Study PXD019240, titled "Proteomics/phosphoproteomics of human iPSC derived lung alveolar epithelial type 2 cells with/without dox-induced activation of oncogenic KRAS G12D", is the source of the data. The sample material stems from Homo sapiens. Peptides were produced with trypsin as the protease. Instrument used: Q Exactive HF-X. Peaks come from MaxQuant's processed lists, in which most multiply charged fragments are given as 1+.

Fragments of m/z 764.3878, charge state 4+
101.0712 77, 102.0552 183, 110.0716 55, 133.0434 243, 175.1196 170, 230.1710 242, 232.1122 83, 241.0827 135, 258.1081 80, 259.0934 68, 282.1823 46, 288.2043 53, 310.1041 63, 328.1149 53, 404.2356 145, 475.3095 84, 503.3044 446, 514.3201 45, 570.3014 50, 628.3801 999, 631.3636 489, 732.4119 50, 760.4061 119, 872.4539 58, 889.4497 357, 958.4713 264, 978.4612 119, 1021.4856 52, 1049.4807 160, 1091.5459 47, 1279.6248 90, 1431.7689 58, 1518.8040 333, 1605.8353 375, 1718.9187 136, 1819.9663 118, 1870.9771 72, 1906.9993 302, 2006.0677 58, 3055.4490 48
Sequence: (tmt)-SSVQEEC(cam)VSTISSSK(tmt)DEDPLAATR, very strong, 99%
PTMs: a TMT 6/10/11-plex tag on the N-terminus, carbamidomethylation on C7 and a TMT 6/10/11-plex tag on K15 | Elemental formula: C120[13C]8H214N32[15N]2O49S | Calculated mass: 3053.5229 Da | Precursor mass error: -0.3 ppm | Bond coverage: 15 of 23 | Source protein: tRNA methyltransferase 10 homolog C (TRMT10C, Q7L0Y3) | Location: 72-95 | Neutral mass: 3053.522 Da | Order not shown by the fragments: S1-S2, S14-D16, E17-D18, P19-T23
Annotated peaks: 101.0712 is imm. Q, 102.0552 is imm. E, 133.0434 is imm. C(cam), 175.1196 is y1, 230.1710 is cleaved tag, 241.0827 is int(EE-H2O), 258.1081 is int(QE), 259.0934 is int(EE), 282.1823 is int(PLA), 404.2356 is b2, 475.3095 is a3, 503.3044 is b3, 628.3801 is y6, 631.3636 is b4, 732.4119 is a5, 760.4061 is b5, 872.4539 is y8, 889.4497 is b6, 1021.4856 is a7, 1049.4807 is b7, 1431.7689 is y11, 1518.8040 is y12, 1605.8353 is y13, 1718.9187 is y14, 1819.9663 is y15, 1906.9993 is y16, 2006.0677 is y17